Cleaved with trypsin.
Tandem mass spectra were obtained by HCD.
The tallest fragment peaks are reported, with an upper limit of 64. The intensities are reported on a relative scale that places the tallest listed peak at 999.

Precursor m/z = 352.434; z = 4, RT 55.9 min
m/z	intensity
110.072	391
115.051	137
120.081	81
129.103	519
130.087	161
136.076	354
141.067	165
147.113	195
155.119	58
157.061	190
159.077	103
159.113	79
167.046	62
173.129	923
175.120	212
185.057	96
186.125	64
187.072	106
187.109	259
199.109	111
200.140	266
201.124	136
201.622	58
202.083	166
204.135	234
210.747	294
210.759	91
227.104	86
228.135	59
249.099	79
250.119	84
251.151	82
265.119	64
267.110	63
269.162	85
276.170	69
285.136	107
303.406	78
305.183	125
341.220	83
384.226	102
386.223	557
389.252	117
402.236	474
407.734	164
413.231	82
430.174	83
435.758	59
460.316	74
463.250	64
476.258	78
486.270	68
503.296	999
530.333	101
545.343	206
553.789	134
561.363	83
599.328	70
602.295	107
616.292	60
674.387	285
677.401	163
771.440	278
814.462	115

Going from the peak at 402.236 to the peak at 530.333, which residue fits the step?
Spacing 128.097 -> lysine (K), residue mass 128.095.

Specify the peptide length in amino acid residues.
Peptide length = 12 residues.

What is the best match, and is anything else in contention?
VSNYEHFKPTGK (very strong, 99%)

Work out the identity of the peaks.
110.072 is Imm-H, 120.081 is Imm-F, 129.103 is y1-H2O+, 130.087 is y1-NH3+, 136.076 is Imm-Y, 147.113 is y1+, 159.113 is a2+, 186.125 is y2-H2O+, 187.109 is b2+, 201.622 is y4++, 204.135 is y2+, 305.183 is y3+, 384.226 is y4-H2O+, 402.236 is y4+, 407.734 is y7++, 413.231 is int. HFK, 430.174 is int. YEH, 463.250 is y8-H2O++, 530.333 is y5+, 553.789 is y9++, 602.295 is b10++, 677.401 is y6+, 814.462 is y7+

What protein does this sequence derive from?
NADH dehydrogenase [ubiquinone] 1 beta subcomplex subunit 4 (ND-B15, Q6IDF5), residues 56 to 67.